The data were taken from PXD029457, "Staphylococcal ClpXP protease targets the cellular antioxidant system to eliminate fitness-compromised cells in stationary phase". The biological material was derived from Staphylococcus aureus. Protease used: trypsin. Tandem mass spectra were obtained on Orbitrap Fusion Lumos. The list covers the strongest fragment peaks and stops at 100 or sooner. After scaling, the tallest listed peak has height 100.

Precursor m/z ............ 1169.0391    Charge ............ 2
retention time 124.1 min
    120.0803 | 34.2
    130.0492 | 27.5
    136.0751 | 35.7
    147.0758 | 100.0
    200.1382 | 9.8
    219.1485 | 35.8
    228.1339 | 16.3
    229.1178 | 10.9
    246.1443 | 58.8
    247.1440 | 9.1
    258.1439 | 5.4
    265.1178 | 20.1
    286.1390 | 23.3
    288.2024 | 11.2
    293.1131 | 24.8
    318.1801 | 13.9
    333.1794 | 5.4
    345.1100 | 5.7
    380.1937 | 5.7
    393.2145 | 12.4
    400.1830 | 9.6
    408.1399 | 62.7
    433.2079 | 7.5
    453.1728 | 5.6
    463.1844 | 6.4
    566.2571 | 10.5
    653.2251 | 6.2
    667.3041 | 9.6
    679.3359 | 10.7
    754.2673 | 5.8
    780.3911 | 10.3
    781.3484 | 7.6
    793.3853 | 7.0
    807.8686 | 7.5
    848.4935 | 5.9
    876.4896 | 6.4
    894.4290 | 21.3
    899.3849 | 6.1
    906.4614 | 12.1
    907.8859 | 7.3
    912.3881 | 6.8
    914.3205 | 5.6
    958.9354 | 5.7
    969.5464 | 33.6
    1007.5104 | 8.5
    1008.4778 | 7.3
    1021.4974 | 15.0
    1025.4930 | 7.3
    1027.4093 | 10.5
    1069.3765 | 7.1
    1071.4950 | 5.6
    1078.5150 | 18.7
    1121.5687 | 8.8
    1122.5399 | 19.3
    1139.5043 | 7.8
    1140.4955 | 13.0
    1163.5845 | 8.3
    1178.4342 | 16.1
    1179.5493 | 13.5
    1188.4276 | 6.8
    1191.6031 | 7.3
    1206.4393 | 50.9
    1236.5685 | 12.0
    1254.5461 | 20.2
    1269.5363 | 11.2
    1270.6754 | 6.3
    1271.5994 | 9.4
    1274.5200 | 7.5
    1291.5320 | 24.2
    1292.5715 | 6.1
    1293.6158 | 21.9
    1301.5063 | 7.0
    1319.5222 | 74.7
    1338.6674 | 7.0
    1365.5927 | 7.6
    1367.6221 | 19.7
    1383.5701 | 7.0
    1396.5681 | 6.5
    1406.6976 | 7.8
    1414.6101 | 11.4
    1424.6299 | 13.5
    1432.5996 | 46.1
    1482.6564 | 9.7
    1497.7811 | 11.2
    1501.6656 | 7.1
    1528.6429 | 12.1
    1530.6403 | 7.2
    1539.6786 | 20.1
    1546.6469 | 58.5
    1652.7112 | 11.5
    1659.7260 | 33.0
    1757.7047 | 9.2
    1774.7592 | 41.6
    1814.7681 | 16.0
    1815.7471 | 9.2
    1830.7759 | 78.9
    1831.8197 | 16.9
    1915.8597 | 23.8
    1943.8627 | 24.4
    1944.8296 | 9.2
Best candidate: YEDMNTGEEHLLNLDGIFVQ
Est. probability: 99%
Molecular formula: C102H153N25O36S
Backbone bonds with an ion: 14 of 19
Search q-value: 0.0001
Measured neutral mass: 2336.064 Da
Peptide ends: one end was not made by the enzyme
Order taken from the database: Y1-E2, M4-N5, G7-E9, G16-I17
Interpreted peaks:
- 147.0758: y1+
- 1319.5222: b11+
- 408.1399: b3+
- 246.1443: y2+
- 1546.6469: b13+
- 1206.4393: b10+
- 1432.5996: b12+
- 1774.7592: b15+
- 219.1485: FV-CO internal
- 136.0751: imm(Y)
- 120.0803: imm(F)
- 1659.7260: b14+
- 130.0492: y1-NH3+
- 293.1131: b2+
- 1291.5320: a11+
- 286.1390: LDG internal
- 265.1178: a2+
- 1078.5150: y19-H2O++
- 228.1339: y2-H2O+
- 1178.4342: a10+
- 1814.7681: b16-NH3+
- 318.1801: GIF internal
- 393.2145: y3+
- 1528.6429: b13-H2O+
- 1414.6101: b12-H2O+
- 229.1178: y2-NH3+
- 400.1830: NLDG internal
- 1757.7047: b15-NH3+
- 1944.8296: b17+
- 247.1440: FV internal
- 433.2079: DGIF internal
- 907.8859: b16-NH3++
- 1069.3765: b9+
- 1301.5063: b11-H2O+
- 1188.4276: b10-H2O+
- 653.2251: b5+
- 754.2673: b6+
- 380.1937: EHL internal
- 453.1728: GEEH internal